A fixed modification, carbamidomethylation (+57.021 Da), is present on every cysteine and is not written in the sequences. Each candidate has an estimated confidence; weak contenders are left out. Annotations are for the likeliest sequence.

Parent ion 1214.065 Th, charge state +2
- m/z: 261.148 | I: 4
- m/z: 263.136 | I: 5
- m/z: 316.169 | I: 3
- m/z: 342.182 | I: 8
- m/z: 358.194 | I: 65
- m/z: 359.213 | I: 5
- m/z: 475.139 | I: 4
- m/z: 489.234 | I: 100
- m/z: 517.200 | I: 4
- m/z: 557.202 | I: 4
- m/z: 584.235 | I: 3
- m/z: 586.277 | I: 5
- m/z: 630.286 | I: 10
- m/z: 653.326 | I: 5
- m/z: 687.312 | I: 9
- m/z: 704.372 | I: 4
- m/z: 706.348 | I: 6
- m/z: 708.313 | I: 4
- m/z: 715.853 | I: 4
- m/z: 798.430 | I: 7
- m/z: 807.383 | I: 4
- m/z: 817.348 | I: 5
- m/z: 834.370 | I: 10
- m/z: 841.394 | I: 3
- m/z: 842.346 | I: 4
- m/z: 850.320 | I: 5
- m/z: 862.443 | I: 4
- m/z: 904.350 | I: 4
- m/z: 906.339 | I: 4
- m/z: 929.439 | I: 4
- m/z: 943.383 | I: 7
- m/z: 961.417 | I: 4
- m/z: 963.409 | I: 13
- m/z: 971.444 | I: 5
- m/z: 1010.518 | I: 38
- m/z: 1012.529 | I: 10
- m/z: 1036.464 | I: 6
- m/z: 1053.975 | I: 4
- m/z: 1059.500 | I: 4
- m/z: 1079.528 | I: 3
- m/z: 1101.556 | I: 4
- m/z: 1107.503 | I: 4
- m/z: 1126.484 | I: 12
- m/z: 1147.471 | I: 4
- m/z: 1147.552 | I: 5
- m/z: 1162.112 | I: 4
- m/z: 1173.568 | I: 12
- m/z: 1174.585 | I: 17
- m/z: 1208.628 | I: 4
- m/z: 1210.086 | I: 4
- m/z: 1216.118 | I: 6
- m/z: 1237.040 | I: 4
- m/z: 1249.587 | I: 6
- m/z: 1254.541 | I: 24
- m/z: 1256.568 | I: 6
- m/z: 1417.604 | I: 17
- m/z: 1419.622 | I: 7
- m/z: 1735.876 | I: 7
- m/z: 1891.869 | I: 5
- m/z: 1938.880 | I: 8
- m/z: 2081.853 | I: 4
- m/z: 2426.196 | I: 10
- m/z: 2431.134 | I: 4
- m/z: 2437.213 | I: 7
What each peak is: y2 261.148, internal-MPL 342.182, y3 358.194, y4 489.234, b4 517.200, b5 630.286, internal-PDPLVM 653.326, b6 687.312, y7 798.430, b7-NH3 817.348, b7 834.370, b8 963.409, y9 1010.518, b9 1126.484, y10 1173.568, b10 1254.541, b11 1417.604, b16 1938.880
Best candidate: ICNELGFEYQYPDPLVMPLE
ID confidence: 0.99
Monoisotopic mass: 2426.1174 Da
Matched intensity: 60%
Bonds covered: 12 of 19
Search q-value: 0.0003
Protein: Protein YeeZ (yeeZ, P0AD13)
Protein positions: 255-274
Protein's organism: Escherichia coli
Order not fixed by the main ion series: I1-E4, P12-D13, P14-V16, L19-E20

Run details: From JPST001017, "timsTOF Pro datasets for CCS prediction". The sample material stems from Escherichia coli. Tryptic digest of Escherichia coli proteins was fractionated by strong cation exchange (SCX) StageTips and measured on a trapped ion mobility instrument. The data serve to test a model that predicts peptide collision cross section (CCS) values. The sample: run type: fraction series; extract: tryptic digest, SCX StageTip fractionation; fraction: SCX fraction 1. Protease: trypsin. Data were collected on timsTOF Pro.